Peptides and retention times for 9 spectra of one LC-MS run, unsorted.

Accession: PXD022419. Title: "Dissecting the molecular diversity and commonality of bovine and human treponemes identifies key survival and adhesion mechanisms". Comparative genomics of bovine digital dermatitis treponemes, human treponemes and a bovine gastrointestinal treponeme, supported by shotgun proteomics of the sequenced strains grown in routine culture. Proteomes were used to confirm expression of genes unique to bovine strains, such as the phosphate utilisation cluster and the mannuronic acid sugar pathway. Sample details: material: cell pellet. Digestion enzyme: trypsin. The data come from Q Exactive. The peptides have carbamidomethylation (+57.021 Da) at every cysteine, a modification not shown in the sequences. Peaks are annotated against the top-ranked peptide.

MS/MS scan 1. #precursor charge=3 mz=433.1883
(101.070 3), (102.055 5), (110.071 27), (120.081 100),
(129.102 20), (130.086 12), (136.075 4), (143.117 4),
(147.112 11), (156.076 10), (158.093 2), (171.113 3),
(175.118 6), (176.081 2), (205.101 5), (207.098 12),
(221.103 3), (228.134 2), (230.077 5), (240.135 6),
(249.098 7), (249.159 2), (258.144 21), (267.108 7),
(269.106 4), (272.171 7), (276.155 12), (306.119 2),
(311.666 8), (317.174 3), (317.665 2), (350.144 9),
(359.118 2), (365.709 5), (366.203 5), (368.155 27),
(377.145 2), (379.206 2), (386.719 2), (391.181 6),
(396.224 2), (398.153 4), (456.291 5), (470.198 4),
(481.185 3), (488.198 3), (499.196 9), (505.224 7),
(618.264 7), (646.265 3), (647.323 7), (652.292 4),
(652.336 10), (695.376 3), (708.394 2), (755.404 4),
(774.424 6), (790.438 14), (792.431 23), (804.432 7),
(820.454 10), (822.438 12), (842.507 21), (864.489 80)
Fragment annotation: 147.112 -> y1 | 276.155 -> y2 | 391.181 -> y3 | 505.224 -> y4 | 652.292 -> y5 | 368.155 -> b3 | 499.196 -> b4 | 646.265 -> b5 | 129.102 -> y1-H2O | 130.086 -> y1-NH3 | 258.144 -> y2-H2O | 488.198 -> y4-NH3 | 350.144 -> b3-H2O | 481.185 -> b4-H2O | 230.077 -> int. ND | 249.098 -> int. EH-H2O | 267.108 -> int. EH | 269.106 -> int. HM | 359.118 -> int. NDE | 377.145 -> int. FND | 102.055 -> immonium E | 110.071 -> immonium H | 120.081 -> immonium F
Best hit: TEHMFFNDEK, probability 99%
RT: 38.3 min

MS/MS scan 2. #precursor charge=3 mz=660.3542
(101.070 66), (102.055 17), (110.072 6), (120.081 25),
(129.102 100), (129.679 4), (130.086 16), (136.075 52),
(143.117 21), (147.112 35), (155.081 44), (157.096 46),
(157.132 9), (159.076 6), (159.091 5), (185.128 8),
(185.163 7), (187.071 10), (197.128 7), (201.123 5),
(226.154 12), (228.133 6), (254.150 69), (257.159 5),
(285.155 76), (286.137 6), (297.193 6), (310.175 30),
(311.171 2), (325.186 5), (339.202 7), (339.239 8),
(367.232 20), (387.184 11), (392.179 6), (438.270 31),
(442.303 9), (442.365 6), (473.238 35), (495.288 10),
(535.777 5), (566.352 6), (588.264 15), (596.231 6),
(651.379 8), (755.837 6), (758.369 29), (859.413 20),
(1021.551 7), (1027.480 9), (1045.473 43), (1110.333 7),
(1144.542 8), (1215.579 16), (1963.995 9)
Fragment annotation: 147.112 -> y1 | 310.175 -> y2 | 473.238 -> y3 | 588.264 -> y4 | 758.369 -> y6 | 859.413 -> y7 | 1045.473 -> y9 | 1144.542 -> y10 | 1215.579 -> y11 | 157.096 -> b2 | 285.155 -> b3 | 495.288 -> b5 | 651.379 -> b7 | 130.086 -> y1-NH3 | 1027.480 -> y9-H2O | 129.102 -> a2 | 257.159 -> a3 | 155.081 -> int. PG | 157.132 -> int. IA-CO | 159.076 -> int. TG | 185.128 -> int. IA | 187.071 -> int. GE | 228.133 -> int. VQ | 254.150 -> int. PGV | 286.137 -> int. VGE | 339.202 -> int. QLP | 367.232 -> int. LPGV | 387.184 -> int. VGET | 392.179 -> int. LDY | 438.270 -> int. VQLP | 101.070 -> immonium Q | 102.055 -> immonium E | 136.075 -> immonium Y
Best hit: GVQLPGVIAVGETGLDYYK, probability 99%
RT: 70.9 min

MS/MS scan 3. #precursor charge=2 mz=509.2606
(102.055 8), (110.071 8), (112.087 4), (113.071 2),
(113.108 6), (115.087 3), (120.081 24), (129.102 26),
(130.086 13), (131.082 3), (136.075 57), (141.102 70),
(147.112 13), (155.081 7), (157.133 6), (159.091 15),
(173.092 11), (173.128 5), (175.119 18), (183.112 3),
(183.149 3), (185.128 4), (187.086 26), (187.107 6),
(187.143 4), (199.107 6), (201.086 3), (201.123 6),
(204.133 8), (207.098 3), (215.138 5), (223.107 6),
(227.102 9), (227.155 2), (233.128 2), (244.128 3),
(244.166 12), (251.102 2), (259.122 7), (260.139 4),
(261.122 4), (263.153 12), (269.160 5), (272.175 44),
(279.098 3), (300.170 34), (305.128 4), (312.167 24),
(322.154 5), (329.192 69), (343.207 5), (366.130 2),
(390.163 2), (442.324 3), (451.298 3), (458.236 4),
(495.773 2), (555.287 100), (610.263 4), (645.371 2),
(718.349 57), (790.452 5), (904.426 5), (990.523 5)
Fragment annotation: 175.119 -> y1 | 329.192 -> y3 | 458.236 -> y4 | 555.287 -> y5 | 718.349 -> y6 | 904.426 -> y7 | 300.170 -> b2 | 312.167 -> y3-NH3 | 272.175 -> a2 | 155.081 -> int. PG | 199.107 -> int. PE-CO | 227.102 -> int. PE | 233.128 -> int. YP-CO | 261.122 -> int. YP | 390.163 -> int. YPE | 102.055 -> immonium E | 112.087 -> immonium R-NH3 | 136.075 -> immonium Y | 159.091 -> immonium W
Best hit: LWYPEPGR, probability 99%
RT: 49.6 min

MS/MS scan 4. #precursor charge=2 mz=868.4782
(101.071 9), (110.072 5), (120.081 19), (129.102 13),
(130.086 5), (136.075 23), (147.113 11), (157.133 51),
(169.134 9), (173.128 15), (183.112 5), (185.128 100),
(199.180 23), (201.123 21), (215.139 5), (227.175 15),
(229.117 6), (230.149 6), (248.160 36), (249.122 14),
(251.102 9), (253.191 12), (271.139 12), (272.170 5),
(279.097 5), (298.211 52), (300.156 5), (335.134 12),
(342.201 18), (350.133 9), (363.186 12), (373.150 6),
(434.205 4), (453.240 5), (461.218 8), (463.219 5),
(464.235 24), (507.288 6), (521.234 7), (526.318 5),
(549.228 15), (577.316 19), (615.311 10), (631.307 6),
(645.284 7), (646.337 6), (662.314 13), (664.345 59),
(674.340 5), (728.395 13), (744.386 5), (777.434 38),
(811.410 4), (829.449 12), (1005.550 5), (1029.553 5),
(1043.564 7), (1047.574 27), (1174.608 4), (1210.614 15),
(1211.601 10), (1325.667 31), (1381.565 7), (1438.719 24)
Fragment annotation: 147.113 -> y1 | 248.160 -> y2 | 363.186 -> y3 | 464.235 -> y4 | 577.316 -> y5 | 664.345 -> y6 | 777.434 -> y7 | 1047.574 -> y10 | 1210.614 -> y11 | 1325.667 -> y12 | 1438.719 -> y13 | 185.128 -> b2 | 298.211 -> b3 | 526.318 -> b5 | 129.102 -> y1-H2O | 130.086 -> y1-NH3 | 230.149 -> y2-H2O | 646.337 -> y6-H2O | 1029.553 -> y10-H2O | 728.395 -> b7-H2O | 157.133 -> a2 | 173.128 -> int. IS-CO | 183.112 -> int. IS-H2O | 199.180 -> int. LI-CO | 201.123 -> int. IS | 215.139 -> int. LT | 227.175 -> int. LI | 229.117 -> int. LD | 251.102 -> int. DY-CO | 271.139 -> int. GNV | 279.097 -> int. DY | 335.134 -> int. YGN | 342.201 -> int. ILD | 434.205 -> int. YGNV | 136.075 -> immonium Y
Best hit: ALILDYGNVISLTDTK, probability 99%
RT: 71.9 min

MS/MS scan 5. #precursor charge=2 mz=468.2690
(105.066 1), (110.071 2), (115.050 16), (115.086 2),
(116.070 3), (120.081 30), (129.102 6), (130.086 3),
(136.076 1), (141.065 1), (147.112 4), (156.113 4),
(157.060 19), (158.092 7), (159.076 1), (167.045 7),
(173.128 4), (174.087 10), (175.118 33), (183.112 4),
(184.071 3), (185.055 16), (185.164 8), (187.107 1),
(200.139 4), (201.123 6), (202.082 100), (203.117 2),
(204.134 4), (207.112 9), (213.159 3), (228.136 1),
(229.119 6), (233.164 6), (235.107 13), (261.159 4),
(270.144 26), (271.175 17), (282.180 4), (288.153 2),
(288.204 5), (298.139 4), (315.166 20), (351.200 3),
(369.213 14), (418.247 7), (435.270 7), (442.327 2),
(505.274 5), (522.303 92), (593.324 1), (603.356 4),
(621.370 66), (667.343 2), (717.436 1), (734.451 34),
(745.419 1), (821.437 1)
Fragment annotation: 175.118 -> y1 | 288.204 -> y2 | 435.270 -> y3 | 522.303 -> y4 | 621.370 -> y5 | 734.451 -> y6 | 202.082 -> b2 | 315.166 -> b3 | 158.092 -> y1-NH3 | 271.175 -> y2-NH3 | 418.247 -> y3-NH3 | 505.274 -> y4-NH3 | 603.356 -> y5-H2O | 184.071 -> b2-H2O | 185.055 -> b2-NH3 | 298.139 -> b3-NH3 | 174.087 -> a2 | 185.164 -> int. LV-CO | 187.107 -> int. VS | 200.139 -> int. NL-CO | 207.112 -> int. SF-CO | 213.159 -> int. LV | 228.136 -> int. NL | 233.164 -> int. FL-CO | 235.107 -> int. SF | 261.159 -> int. FL | 120.081 -> immonium F
Best hit: SNLVSFLR, probability 99%
RT: 56.3 min

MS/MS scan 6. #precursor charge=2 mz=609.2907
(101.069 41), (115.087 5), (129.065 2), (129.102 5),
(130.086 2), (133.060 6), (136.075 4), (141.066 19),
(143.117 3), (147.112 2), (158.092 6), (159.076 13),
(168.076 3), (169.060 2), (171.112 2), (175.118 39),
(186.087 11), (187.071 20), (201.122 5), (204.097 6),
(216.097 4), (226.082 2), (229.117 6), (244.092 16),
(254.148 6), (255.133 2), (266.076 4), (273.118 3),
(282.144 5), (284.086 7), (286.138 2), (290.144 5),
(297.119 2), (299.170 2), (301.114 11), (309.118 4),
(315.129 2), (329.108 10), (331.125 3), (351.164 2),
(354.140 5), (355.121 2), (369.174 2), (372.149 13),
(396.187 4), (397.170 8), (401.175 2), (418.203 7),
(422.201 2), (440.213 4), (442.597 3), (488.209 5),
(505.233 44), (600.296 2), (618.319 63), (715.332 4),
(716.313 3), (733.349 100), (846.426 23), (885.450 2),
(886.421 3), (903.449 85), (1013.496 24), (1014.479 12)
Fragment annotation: 175.118 -> y1 | 290.144 -> y2 | 418.203 -> y3 | 505.233 -> y4 | 618.319 -> y5 | 733.349 -> y6 | 846.426 -> y7 | 903.449 -> y8 | 187.071 -> b2 | 315.129 -> b3 | 372.149 -> b4 | 158.092 -> y1-NH3 | 273.118 -> y2-NH3 | 401.175 -> y3-NH3 | 488.209 -> y4-NH3 | 715.332 -> y6-H2O | 716.313 -> y6-NH3 | 886.421 -> y8-NH3 | 1013.496 -> y9-H2O | 1014.479 -> y9-NH3 | 169.060 -> b2-H2O | 297.119 -> b3-H2O | 354.140 -> b4-H2O | 355.121 -> b4-NH3 | 159.076 -> a2 | 143.117 -> int. GI-CO | 171.112 -> int. GI | 186.087 -> int. QG | 201.122 -> int. LS | 216.097 -> int. SQ | 229.117 -> int. ID | 244.092 -> int. DQ | 286.138 -> int. GID | 299.170 -> int. QGI | 301.114 -> int. DQG | 331.125 -> int. SQD | 101.069 -> immonium Q
Best hit: ADQGIDLSQDR, probability 99%
RT: 36.9 min

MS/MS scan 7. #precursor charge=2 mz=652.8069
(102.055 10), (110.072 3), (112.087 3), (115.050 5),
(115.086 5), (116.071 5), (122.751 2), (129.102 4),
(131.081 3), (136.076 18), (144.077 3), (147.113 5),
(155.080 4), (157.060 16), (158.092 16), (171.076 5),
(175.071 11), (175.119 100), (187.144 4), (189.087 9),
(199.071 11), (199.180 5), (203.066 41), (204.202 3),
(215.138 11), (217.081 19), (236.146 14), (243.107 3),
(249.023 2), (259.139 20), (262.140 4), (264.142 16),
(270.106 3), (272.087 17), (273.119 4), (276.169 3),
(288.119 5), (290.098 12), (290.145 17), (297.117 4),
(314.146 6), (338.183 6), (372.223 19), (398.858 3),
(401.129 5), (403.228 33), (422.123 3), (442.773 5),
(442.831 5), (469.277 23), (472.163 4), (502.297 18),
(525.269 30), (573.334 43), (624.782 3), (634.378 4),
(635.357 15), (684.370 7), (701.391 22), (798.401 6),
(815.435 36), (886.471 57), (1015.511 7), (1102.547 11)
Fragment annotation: 175.119 -> y1 | 290.145 -> y2 | 403.228 -> y3 | 502.297 -> y4 | 573.334 -> y5 | 701.391 -> y6 | 815.435 -> y7 | 886.471 -> y8 | 1015.511 -> y9 | 1102.547 -> y10 | 203.066 -> b2 | 290.098 -> b3 | 158.092 -> y1-NH3 | 273.119 -> y2-NH3 | 684.370 -> y6-NH3 | 798.401 -> y7-NH3 | 272.087 -> b3-H2O | 401.129 -> b4-H2O | 472.163 -> b5-H2O | 175.071 -> a2 | 189.087 -> int. SE-CO | 199.071 -> int. SE-H2O | 217.081 -> int. SE | 243.107 -> int. NQ | 270.106 -> int. SEA-H2O | 288.119 -> int. SEA | 314.146 -> int. ANQ | 102.055 -> immonium E | 112.087 -> immonium R-NH3
Best hit: SDSEANQAVIDR, probability 99%
RT: 29.4 min

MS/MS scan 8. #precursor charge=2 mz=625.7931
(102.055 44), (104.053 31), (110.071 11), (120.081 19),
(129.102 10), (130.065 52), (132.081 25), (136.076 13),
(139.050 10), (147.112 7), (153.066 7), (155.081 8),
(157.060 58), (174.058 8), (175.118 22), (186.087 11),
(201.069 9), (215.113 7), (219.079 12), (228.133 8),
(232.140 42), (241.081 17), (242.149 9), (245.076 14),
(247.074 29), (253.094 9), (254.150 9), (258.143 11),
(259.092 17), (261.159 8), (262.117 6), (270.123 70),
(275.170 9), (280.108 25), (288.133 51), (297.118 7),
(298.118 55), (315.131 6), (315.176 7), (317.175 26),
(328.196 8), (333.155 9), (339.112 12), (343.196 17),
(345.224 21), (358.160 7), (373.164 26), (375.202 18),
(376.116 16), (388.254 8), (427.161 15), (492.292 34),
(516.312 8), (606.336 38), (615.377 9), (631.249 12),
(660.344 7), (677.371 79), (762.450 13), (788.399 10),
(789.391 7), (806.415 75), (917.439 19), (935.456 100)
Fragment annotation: 175.118 -> y1 | 232.140 -> y2 | 345.224 -> y3 | 492.292 -> y4 | 606.336 -> y5 | 677.371 -> y6 | 806.415 -> y7 | 935.456 -> y8 | 215.113 -> y2-NH3 | 328.196 -> y3-NH3 | 660.344 -> y6-NH3 | 788.399 -> y7-H2O | 789.391 -> y7-NH3 | 917.439 -> y8-H2O | 298.118 -> b2-H2O | 427.161 -> b3-H2O | 102.055 -> a1 | 288.133 -> a2 | 186.087 -> int. AN | 241.081 -> int. EE-H2O | 259.092 -> int. EE | 261.159 -> int. FL | 262.117 -> int. NF | 297.118 -> int. EAN-H2O | 315.131 -> int. EAN | 333.155 -> int. ANF | 375.202 -> int. NFL | 120.081 -> immonium F
Best hit: EWEEANFLGR, probability 99%
Looks chimeric with: MDELFVQIQK [z=2] - 147.112 -> y1 | 247.074 -> b2 | 275.170 -> y2 | 376.116 -> b3 | 388.254 -> y3 | 516.312 -> y4 | 615.377 -> y5 | 762.450 -> y6
RT: 57.5 min

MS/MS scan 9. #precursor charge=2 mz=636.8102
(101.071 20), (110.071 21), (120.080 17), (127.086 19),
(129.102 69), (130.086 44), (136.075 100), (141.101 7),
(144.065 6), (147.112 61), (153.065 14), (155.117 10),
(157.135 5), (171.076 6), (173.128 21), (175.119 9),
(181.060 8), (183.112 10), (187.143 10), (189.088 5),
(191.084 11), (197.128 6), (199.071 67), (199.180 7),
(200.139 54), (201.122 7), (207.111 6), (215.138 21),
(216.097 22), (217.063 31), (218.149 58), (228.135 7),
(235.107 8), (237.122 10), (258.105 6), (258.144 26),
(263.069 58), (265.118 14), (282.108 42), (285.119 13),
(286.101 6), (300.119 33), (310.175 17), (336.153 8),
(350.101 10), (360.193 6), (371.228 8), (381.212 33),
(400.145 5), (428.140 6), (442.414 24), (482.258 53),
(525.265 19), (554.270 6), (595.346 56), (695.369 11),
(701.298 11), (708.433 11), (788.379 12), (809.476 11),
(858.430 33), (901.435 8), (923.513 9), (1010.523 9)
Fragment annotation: 147.112 -> y1 | 218.149 -> y2 | 381.212 -> y3 | 482.258 -> y4 | 595.346 -> y5 | 708.433 -> y6 | 809.476 -> y7 | 923.513 -> y8 | 263.069 -> b2 | 350.101 -> b3 | 129.102 -> y1-H2O | 130.086 -> y1-NH3 | 200.139 -> y2-H2O | 201.122 -> y2-NH3 | 199.071 -> b2-CH4SO | 286.101 -> b3-CH4SO | 400.145 -> b4-CH4SO | 336.153 -> int. TYA | 136.075 -> immonium Y
Best hit: M[Oxidation]DSNTILTYAK, probability 99%
RT: 44.8 min